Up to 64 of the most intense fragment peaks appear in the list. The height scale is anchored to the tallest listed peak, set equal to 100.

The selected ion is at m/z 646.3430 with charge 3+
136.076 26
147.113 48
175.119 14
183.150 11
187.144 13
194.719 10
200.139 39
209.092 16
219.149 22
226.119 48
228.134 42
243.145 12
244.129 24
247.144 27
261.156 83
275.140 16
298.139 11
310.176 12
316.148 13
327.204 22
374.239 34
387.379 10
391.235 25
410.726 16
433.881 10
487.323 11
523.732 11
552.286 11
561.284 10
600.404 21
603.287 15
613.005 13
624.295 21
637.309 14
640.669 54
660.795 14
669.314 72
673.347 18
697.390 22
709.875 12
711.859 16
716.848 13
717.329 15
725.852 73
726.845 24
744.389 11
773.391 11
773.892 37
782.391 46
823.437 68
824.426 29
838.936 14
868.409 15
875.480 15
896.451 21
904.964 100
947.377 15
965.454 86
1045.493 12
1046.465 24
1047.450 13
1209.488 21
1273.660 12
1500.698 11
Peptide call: KYVQMREEASDLLLNK
P(correct): 99%
Formula: C84H141N23O27S | Calculated monoisotopic mass: 1936.0088 Da | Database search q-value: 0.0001 | Protein: Unconventional myosin-Ie (Myo1e, E9Q634) | Location: 714-729 | Taxon: Mus musculus | Observed mass: 1936.007 Da
What each peak is: [(136.076, "Imm-Y"), (147.113, "y1+"), (200.139, "int VQ-CO"), (228.134, "int VQ"), (243.145, "y2-H2O+"), (244.129, "y2-NH3+"), (261.156, "y2+"), (275.140, "b2-NH3+"), (298.139, "int SDL-H2O"), (316.148, "int SDL"), (374.239, "y3+"), (391.235, "b3+"), (487.323, "y4+"), (600.404, "y5+"), (603.287, "b10-NH3++"), (640.669, "p-NH3+++"), (660.795, "b11-NH3++"), (669.314, "b11++"), (709.875, "y12++"), (716.848, "b12-H2O++"), (717.329, "b12-NH3++"), (725.852, "b12++"), (773.391, "b13-H2O++"), (773.892, "y13++"), (782.391, "b13++"), (823.437, "y14++"), (838.936, "b14++"), (896.451, "y15-NH3++"), (904.964, "y15++")]

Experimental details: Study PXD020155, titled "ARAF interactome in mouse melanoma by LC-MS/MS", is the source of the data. The sample under study is from Mus musculus. Sample details: strain: NRAS-mutated mouse melanoma cells; material: cultured melanoma cells; medium: HAM F-12 with 10% fetal bovine serum; extract: anti-ARAF immunoprecipitation, on-bead tryptic digest. Peptides were produced with trypsin as the protease. Fragmentation: HCD; instrument: Q Exactive HF-X.